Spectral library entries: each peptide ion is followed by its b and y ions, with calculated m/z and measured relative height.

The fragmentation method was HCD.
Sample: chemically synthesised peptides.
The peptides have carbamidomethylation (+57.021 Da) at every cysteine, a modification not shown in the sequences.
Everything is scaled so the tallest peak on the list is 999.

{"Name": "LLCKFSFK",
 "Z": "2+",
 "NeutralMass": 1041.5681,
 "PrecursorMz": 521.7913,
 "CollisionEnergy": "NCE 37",
 "masses": [147.113, 227.175, 258.154, 294.181, 381.213, 387.206, 408.707, 465.249, 528.282, 656.377, 662.369, 749.401, 816.407, 929.491],
 "heights": [350, 190, 10, 200, 340, 70, 310, 250, 599, 370, 40, 40, 999, 340],
 "ann": ["y(1)+", "b(2)+", "b(4)++", "y(2)+", "y(3)+", "b(3)+", "y(6)++", "y(7)++", "y(4)+", "y(5)+", "b(5)+", "b(6)+", "y(6)+", "y(7)+"]}

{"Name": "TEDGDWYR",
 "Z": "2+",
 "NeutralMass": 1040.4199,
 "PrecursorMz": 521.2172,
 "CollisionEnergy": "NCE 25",
 "masses": [175.119, 231.098, 338.182, 346.124, 470.693, 518.173, 524.262, 639.289, 696.310, 811.337, 940.380],
 "heights": [40, 460, 50, 80, 10, 20, 110, 30, 200, 999, 70],
 "ann": ["y(1)+", "b(2)+", "y(2)+", "b(3)+", "y(7)++", "b(5)+", "y(3)+", "y(4)+", "y(5)+", "y(6)+", "y(7)+"]}

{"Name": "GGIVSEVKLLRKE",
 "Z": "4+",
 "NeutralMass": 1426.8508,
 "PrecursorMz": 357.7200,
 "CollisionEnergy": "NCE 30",
 "masses": [115.050, 148.060, 228.134, 276.155, 295.868, 329.716, 367.892, 393.763, 400.915, 432.257, 443.298, 498.808, 507.819, 545.341, 551.335, 600.869, 658.425, 786.520, 885.588],
 "heights": [60, 30, 20, 40, 10, 20, 90, 150, 40, 60, 240, 140, 90, 180, 999, 130, 310, 220, 70],
 "ann": ["b(2)+", "y(1)+", "b(3)+", "y(2)+", "y(7)+++", "y(5)++", "y(9)+++", "y(6)++", "y(10)+++", "y(3)+", "y(7)++", "b(10)++", "y(8)++", "y(4)+", "y(9)++", "y(10)++", "y(5)+", "y(6)+", "y(7)+"]}

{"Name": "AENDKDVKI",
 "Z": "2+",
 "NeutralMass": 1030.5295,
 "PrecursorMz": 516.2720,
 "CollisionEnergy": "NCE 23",
 "masses": [132.102, 201.087, 260.197, 315.130, 359.265, 416.232, 430.157, 450.725, 474.292, 480.753, 558.252, 602.387, 673.279, 717.414, 772.347, 831.457, 900.442],
 "heights": [70, 240, 170, 30, 779, 230, 70, 440, 30, 80, 30, 70, 999, 40, 529, 200, 90],
 "ann": ["y(1)+", "b(2)+", "y(2)+", "b(3)+", "y(3)+", "y(7)++", "b(4)+", "b(8)++", "y(4)+", "y(8)++", "b(5)+", "y(5)+", "b(6)+", "y(6)+", "b(7)+", "y(7)+", "b(8)+"]}

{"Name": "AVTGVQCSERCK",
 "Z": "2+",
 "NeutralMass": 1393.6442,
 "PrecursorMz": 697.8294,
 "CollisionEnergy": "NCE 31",
 "masses": [147.113, 171.113, 329.182, 428.250, 463.245, 484.208, 533.742, 562.253, 592.287, 612.777, 662.311, 679.319, 839.350, 967.408, 1066.477, 1123.498, 1224.546],
 "heights": [154, 230, 154, 77, 115, 77, 77, 192, 77, 999, 115, 269, 307, 577, 77, 269, 269],
 "ann": ["y(1)+", "b(2)+", "b(4)+", "b(5)+", "y(3)+", "y(7)++", "y(8)++", "y(9)++", "y(4)+", "y(10)++", "y(11)++", "y(5)+", "y(6)+", "y(7)+", "y(8)+", "y(9)+", "y(10)+"]}

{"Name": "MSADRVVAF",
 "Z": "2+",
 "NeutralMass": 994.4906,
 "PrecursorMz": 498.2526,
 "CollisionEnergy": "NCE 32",
 "masses": [166.086, 219.080, 237.123, 281.126, 330.660, 561.245, 591.361, 660.313, 706.388, 759.382, 777.425, 830.419, 864.457],
 "heights": [839, 100, 280, 40, 60, 120, 60, 240, 140, 350, 509, 380, 999],
 "ann": ["y(1)+", "b(2)+", "y(2)+", "b(5)++", "b(6)++", "b(5)+", "y(5)+", "b(6)+", "y(6)+", "b(7)+", "y(7)+", "b(8)+", "y(8)+"]}

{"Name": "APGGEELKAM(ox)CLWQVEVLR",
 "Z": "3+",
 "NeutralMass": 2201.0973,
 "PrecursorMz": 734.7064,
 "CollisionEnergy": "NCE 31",
 "masses": [169.097, 175.119, 226.119, 283.140, 288.203, 387.271, 412.183, 465.264, 516.314, 541.225, 580.757, 615.382, 637.299, 654.309, 730.339, 743.441, 774.905, 782.404, 794.368, 831.447, 843.903, 853.441, 895.968, 929.520, 960.490, 989.000, 1017.511, 1042.604, 1066.037, 1202.635, 1273.592, 1349.670, 1420.708],
 "heights": [275, 200, 87, 62, 112, 200, 75, 50, 462, 50, 62, 687, 62, 75, 25, 912, 137, 62, 50, 125, 25, 12, 100, 999, 62, 100, 699, 150, 62, 137, 25, 25, 75],
 "ann": ["b(2)+", "y(1)+", "b(3)+", "b(4)+", "y(2)+", "y(3)+", "b(5)+", "y(7)++", "y(4)+", "b(6)+", "b(11)++", "y(5)+", "b(12)++", "b(7)+", "b(13)++", "y(6)+", "y(12)++", "b(8)+", "b(14)++", "y(13)++", "b(15)++", "b(9)+", "y(14)++", "y(7)+", "y(15)++", "y(16)++", "y(17)++", "y(8)+", "y(18)++", "y(9)+", "b(12)+", "y(10)+", "y(11)+"]}

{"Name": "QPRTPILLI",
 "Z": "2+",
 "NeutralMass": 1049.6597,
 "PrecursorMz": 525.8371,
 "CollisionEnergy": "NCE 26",
 "masses": [132.102, 245.186, 347.206, 358.270, 403.748, 460.290, 693.404, 806.488, 919.572],
 "heights": [230, 440, 40, 40, 220, 160, 280, 999, 300],
 "ann": ["y(1)+", "y(2)+", "b(6)++", "y(3)+", "b(7)++", "b(8)++", "b(6)+", "b(7)+", "b(8)+"]}

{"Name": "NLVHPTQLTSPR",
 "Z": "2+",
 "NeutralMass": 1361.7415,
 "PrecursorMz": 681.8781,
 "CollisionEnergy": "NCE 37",
 "masses": [175.119, 228.134, 272.172, 327.203, 359.204, 450.251, 460.251, 464.262, 518.780, 701.394, 802.442, 899.495, 1036.553, 1135.622],
 "heights": [40, 270, 40, 130, 30, 40, 40, 60, 60, 40, 100, 999, 290, 40],
 "ann": ["y(1)+", "b(2)+", "y(2)+", "b(3)+", "y(3)+", "y(8)++", "y(4)+", "b(4)+", "y(9)++", "y(6)+", "y(7)+", "y(8)+", "y(9)+", "y(10)+"]}

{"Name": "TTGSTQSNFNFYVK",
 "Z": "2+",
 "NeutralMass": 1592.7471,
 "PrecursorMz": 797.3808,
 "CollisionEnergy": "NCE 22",
 "masses": [147.113, 203.103, 246.181, 260.124, 347.156, 409.245, 448.204, 556.313, 573.783, 576.262, 624.306, 663.294, 667.822, 670.356, 696.333, 746.857, 777.337, 817.424, 924.406, 931.467, 1018.499, 1038.449, 1146.558, 1185.517, 1247.605, 1334.638, 1348.580, 1391.659, 1447.649],
 "heights": [330, 350, 290, 60, 210, 420, 110, 170, 60, 200, 160, 60, 60, 250, 649, 270, 60, 290, 60, 340, 999, 40, 490, 130, 370, 130, 80, 430, 110],
 "ann": ["y(1)+", "b(2)+", "y(2)+", "b(3)+", "b(4)+", "y(3)+", "b(5)+", "y(4)+", "y(9)++", "b(6)+", "y(10)++", "b(7)+", "y(11)++", "y(5)+", "y(12)++", "y(13)++", "b(8)+", "y(6)+", "b(9)+", "y(7)+", "y(8)+", "b(10)+", "y(9)+", "b(11)+", "y(10)+", "y(11)+", "b(12)+", "y(12)+", "b(13)+"]}

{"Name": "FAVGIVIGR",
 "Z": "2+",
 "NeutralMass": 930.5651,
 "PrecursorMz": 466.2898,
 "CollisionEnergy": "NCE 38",
 "masses": [175.119, 219.113, 232.140, 318.181, 345.224, 375.203, 444.293, 557.377, 614.398, 713.467, 784.504],
 "heights": [120, 470, 80, 30, 160, 30, 350, 140, 999, 589, 210],
 "ann": ["y(1)+", "b(2)+", "y(2)+", "b(3)+", "y(3)+", "b(4)+", "y(4)+", "y(5)+", "y(6)+", "y(7)+", "y(8)+"]}